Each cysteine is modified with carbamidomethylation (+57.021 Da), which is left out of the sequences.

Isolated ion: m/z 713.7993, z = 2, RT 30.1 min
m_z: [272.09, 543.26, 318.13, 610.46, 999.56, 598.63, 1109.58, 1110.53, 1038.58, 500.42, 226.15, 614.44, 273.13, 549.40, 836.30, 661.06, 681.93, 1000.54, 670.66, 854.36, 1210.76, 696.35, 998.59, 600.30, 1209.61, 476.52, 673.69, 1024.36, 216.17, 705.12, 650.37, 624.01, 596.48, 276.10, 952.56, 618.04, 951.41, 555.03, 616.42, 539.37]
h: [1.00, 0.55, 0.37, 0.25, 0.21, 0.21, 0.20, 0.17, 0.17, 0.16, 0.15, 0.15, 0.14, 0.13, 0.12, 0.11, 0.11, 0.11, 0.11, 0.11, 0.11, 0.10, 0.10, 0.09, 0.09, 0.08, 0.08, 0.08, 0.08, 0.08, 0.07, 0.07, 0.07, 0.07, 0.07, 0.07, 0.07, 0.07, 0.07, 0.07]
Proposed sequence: [+42.0106]-AGM[+15.9949]ASDGTQYDPR
How sure: 90%
Runners-up: none
Molecular formula: C57H87N17O24S; Backbone bonds with an ion: 5 of 12; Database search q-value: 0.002; Measured neutral mass: 1425.584 Da; Residues whose order the peaks leave open: A1-M3, G7-D11, P12-R13
Ions assigned:
| m/z | ion |
|---|---|
| 272.09 | y2 |
| 318.13 | b3 |
| 476.52 | y8++ |
| 836.30 | y7 |
| 951.41 | y8 |
| 1038.58 | y9 |
| 1109.58 | y10 |
| 1110.53 | y10 isotope |

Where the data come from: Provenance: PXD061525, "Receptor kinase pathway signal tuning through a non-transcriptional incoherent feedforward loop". The biological source of the sample is Arabidopsis thaliana. Sample details: treatment: CLE45 peptide; material: roots; dose: 20 nM; time: 3 h treatment; extract: anti-GFP immunoprecipitate, gel lane 15-250 kDa. Proteins were cut into peptides with trypsin. Instrument for these spectra: Orbitrap Fusion. The fragment scans are low resolution (about ±0.5 m/z).